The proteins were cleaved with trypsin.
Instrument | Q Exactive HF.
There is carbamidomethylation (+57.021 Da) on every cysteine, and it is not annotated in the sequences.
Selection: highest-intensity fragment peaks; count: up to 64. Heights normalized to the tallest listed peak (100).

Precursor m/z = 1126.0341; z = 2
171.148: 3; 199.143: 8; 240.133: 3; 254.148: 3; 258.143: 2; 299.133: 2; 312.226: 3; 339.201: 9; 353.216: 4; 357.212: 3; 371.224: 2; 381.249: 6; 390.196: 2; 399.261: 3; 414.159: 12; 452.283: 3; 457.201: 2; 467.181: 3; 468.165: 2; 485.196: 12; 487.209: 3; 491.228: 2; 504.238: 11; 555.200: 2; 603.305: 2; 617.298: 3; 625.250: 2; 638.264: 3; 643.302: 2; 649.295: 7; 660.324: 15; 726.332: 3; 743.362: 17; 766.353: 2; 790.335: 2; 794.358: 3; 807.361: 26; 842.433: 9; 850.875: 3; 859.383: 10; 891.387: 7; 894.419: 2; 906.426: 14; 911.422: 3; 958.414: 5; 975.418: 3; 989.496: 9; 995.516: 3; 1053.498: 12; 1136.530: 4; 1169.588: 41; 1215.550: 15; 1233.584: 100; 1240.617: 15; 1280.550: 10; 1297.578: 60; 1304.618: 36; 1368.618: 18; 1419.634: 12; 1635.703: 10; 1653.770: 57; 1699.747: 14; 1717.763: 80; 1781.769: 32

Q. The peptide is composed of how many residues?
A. It has 21 residues.

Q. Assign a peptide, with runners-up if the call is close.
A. VVISAPSNDAPM[+15.9949]FVM[+15.9949]GVNNEK (prob. 99%)

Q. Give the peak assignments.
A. {"1233.584": "y11-CH4SO", "1717.763": "y16-CH4SO", "1297.578": "y11", "1304.618": "y12-CH4SO", "1781.769": "y16", "807.361": "y7", "1368.618": "y12", "743.362": "y7-CH4SO", "660.324": "y6", "906.426": "y8", "1053.498": "y9", "485.196": "int. PSNDA", "414.159": "int. PSND", "504.238": "y4", "1280.550": "y11-NH3", "842.433": "y8-CH4SO", "989.496": "y9-CH4SO", "199.143": "b2", "649.295": "y11^2+", "891.387": "y16^2+", "381.249": "b4-H2O", "1136.530": "y10-CH4SO", "487.209": "y4-NH3", "171.148": "a2", "452.283": "b5-H2O", "312.226": "b3", "617.298": "y11-CH4SO^2+", "638.264": "int. PM[+15.9949]FVM[+15.9949]", "399.261": "b4", "790.335": "y7-NH3", "258.143": "y2-H2O", "603.305": "y5", "491.228": "int. PM[+15.9949]FV", "390.196": "y3", "457.201": "int. VNNE", "371.224": "int. VISA", "643.302": "y6-NH3", "299.133": "int. PSN"}

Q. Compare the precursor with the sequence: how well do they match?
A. Theoretical m/z = 1126.0403, thus error = -5.5 ppm.

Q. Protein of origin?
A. Glyceraldehyde-3-phosphate dehydrogenase (PPAR00522_LOCUS9514, A0A7S0V1G1, Polytomella parva), residues 146 to 166; number of other genes with the same peptide: 1.